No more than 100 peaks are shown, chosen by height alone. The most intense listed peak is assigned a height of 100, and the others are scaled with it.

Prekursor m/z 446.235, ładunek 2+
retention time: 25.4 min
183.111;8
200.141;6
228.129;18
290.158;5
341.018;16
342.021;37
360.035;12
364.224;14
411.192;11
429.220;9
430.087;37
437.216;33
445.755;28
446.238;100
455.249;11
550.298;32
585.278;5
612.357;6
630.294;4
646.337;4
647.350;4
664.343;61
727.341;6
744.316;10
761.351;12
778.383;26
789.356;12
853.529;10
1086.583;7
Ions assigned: 437.216 (y3), 550.298 (y4), 664.343 (y5), 778.383 (y6), 228.129 (b2), 455.249 (b4), 646.337 (y5-H2O), 761.351 (y6-NH3), 200.141 (a2), 446.238 (precursor++)
Call: LNNIFDR - firm, 99%
PTMs: none | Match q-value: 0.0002 | Observed mass: 890.455 Da | Residues the ladder does not order: F5-R7

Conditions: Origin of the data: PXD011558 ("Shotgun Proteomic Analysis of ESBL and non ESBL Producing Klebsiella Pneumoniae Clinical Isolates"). The sample material stems from Klebsiella pneumoniae subsp. pneumoniae KP5-1. Proteins were subjected to digestion with trypsin. Acquisition was done on TripleTOF 5600.